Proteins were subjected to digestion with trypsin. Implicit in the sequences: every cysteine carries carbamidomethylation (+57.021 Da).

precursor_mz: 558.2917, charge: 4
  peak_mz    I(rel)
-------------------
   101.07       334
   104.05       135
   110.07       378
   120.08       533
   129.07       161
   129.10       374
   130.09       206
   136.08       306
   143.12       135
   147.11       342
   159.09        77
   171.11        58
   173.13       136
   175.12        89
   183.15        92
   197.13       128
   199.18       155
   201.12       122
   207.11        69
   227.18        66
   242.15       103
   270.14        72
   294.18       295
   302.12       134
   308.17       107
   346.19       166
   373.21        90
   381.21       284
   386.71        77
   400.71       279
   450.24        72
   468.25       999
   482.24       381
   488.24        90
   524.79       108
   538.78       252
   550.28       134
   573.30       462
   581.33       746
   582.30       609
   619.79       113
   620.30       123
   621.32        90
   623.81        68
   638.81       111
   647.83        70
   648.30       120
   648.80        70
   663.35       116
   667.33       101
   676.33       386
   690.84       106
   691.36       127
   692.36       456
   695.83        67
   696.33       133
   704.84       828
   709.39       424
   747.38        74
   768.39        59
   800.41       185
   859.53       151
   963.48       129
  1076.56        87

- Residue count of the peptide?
  The peptide is 20 residues long.

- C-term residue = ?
  That is lysine (K).

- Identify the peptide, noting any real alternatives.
  1. LGHNQLHYLSMGGLQISSFK | 99%

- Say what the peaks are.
  101.07 Imm-Q, 104.05 Imm-M, 110.07 Imm-H, 120.08 Imm-F, 129.10 y1-H2O, 130.09 y1-NH3, 136.08 Imm-Y, 143.12 a2, 147.11 y1, 171.11 b2, 173.13 int. LS-CO, 201.12 int. LS, 242.15 int. QL, 294.18 y2, 308.17 b3, 346.19 y6-H2O(2+), 381.21 y3, 400.71 b7(2+), 450.24 y4-H2O, 468.25 y4, 482.24 b8(2+), 538.78 b9(2+), 550.28 b5, 573.30 b10-H2O(2+), 581.33 y5, 582.30 b10(2+), 638.81 b11-H2O(2+), 647.83 b11(2+), 663.35 b6, 667.33 b12-H2O(2+), 676.33 b12(2+), 692.36 y6-NH3, 696.33 b13-NH3(2+), 704.84 b13(2+), 709.39 y6, 800.41 b7, 963.48 b8, 1076.56 b9

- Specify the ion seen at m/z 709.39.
  The ion y6 accounts for m/z 709.39: the last 6 residues (QISSFK), charge 1+.